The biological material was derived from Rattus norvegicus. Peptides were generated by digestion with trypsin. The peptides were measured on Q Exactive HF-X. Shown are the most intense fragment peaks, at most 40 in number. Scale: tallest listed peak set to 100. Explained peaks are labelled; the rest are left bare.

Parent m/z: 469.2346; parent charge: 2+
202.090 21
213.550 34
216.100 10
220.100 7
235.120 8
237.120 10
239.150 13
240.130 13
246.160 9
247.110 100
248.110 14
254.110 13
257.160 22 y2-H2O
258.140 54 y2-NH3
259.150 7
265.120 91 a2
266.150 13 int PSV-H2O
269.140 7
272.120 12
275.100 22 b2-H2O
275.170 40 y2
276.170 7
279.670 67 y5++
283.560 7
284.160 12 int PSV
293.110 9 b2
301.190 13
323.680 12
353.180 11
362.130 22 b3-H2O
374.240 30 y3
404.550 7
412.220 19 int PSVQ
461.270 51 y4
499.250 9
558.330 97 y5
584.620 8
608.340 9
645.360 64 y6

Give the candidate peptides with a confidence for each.
* EYSPSVQK (prob. 0.99)

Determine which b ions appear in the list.
b2.

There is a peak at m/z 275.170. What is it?
m/z 275.170 is assigned as y2, that is, the last 2 residues (QK), charge 1+.

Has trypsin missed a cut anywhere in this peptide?
None present.

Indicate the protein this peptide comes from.
Uricase (Uox, P09118), residues 229 to 236.